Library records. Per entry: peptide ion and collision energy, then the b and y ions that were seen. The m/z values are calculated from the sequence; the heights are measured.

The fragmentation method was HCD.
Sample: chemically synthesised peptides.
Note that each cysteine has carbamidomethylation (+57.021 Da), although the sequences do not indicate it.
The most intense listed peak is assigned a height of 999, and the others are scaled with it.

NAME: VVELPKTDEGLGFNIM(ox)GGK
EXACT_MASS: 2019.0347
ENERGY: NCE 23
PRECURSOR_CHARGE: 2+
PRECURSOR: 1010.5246
#Peak m/z;Abundance;annotation
199.144;60;b_2
204.134;90;y_2
261.156;70;y_3
328.187;360;b_3
408.191;60;y_4
441.271;150;b_4
635.318;80;y_6
666.419;50;b_6
767.466;70;b_7
790.393;999;y_15 2+
839.408;160;y_8
846.935;500;y_16 2+
882.493;210;b_8
911.456;290;y_17 2+
937.472;50;b_18 2+
1138.556;180;y_11
1354.631;70;y_13
1579.778;250;y_15

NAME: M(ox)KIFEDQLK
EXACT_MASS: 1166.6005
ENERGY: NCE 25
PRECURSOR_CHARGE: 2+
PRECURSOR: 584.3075
#Peak m/z;Abundance;annotation
147.113;170;y_1
260.197;80;y_2
276.138;599;b_2
388.255;160;y_3
389.222;629;b_3
454.713;50;b_7 2+
503.282;160;y_4
510.790;70;y_8 2+
511.255;10;b_8 2+
536.290;80;b_4
632.325;180;y_5
665.333;80;b_5
779.393;999;y_6
892.477;919;y_7
908.418;100;b_7
1020.572;60;y_8
1021.502;140;b_8

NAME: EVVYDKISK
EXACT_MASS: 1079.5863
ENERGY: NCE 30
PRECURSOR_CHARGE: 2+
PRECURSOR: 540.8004
#Peak m/z;Abundance;annotation
147.113;120;y_1
229.118;649;b_2
234.145;210;y_2
328.187;110;b_3
347.229;90;y_3
377.211;250;y_6 2+
426.745;629;y_7 2+
475.324;220;y_4
476.279;100;y_8 2+
590.351;410;y_5
753.414;999;y_6
847.456;40;b_7
852.483;949;y_7
934.488;30;b_8
951.551;20;y_8

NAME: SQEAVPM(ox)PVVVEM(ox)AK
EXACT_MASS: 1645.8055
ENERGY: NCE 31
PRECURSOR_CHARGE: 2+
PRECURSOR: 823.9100
#Peak m/z;Abundance;annotation
147.113;20;y_1
216.098;363;b_2
345.140;232;b_3
365.185;20;y_3
416.178;585;b_4
494.228;40;y_4
515.246;212;b_5
566.791;313;y_10 2+
593.296;81;y_5
616.325;50;y_11 2+
692.365;50;y_6
888.486;282;y_8
1132.574;999;y_10
1231.642;61;y_11
1302.680;30;y_12
1431.722;10;y_13

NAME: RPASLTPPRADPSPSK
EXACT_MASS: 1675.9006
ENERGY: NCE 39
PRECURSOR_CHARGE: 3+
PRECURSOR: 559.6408
#Peak m/z;Abundance;annotation
147.113;110;y_1
234.145;80;y_2
313.685;10;b_6 2+
331.198;210;y_3
412.230;30;b_4
418.230;40;y_4
488.788;40;b_9 2+
515.282;110;y_5
524.307;30;b_10 2+
525.314;60;b_5
581.820;999;b_11 2+
626.362;100;b_6
630.346;50;b_12 2+
673.862;220;b_13 2+
765.905;30;b_15 2+
1051.553;20;y_10